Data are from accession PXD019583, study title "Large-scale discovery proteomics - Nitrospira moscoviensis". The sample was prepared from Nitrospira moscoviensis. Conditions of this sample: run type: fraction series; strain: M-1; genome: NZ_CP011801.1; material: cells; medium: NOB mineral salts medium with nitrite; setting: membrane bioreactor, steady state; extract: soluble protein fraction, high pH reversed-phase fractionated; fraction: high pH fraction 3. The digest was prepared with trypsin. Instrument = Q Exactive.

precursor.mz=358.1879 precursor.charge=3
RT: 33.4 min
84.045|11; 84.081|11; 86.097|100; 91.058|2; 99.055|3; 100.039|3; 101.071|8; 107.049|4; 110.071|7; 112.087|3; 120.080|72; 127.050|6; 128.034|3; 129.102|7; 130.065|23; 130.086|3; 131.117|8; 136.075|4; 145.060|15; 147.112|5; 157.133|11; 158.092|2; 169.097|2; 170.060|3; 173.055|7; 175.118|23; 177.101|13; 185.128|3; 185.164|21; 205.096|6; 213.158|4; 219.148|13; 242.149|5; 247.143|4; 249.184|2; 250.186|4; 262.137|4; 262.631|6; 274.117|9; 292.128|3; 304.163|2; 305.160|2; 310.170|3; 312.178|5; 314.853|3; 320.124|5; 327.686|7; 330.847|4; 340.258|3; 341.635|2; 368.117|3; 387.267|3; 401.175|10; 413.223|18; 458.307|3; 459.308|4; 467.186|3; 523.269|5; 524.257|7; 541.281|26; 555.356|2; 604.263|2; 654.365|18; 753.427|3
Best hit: N(deam)GFVIQTHR (prob. 98%)
Elemental formula: C47H73N15O14; Theoretical neutral mass: 1071.5461 Da; Cleavages seen: 7 of 8; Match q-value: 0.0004; Species: Nitrospira moscoviensis; Observed mass: 1071.542 Da
Assignments: {"imm L/I": 86.097, "imm F": 120.080, "y4": 541.281, "y1": 175.118, "internal VI-CO": 185.164, "y3": 413.223, "y5": 654.365, "a2": 145.060, "internal FV-CO": 219.148, "internal GF-CO": 177.101, "imm Q-NH3": 84.045, "imm Q": 101.071, "b2": 173.055, "y4-NH3": 524.257, "y5^2": 327.686, "imm H": 110.071, "y4-NH3^2": 262.631, "internal GF": 205.096, "y4-H2O": 523.269, "b3": 320.124, "y2": 312.178, "internal IQ": 242.149, "y4-H2O^2": 262.137, "internal VI": 213.158, "internal FV": 247.143, "imm R-NH3": 112.087, "a3": 292.128, "y6": 753.427, "internal GFV": 304.163, "y1-NH3": 158.092}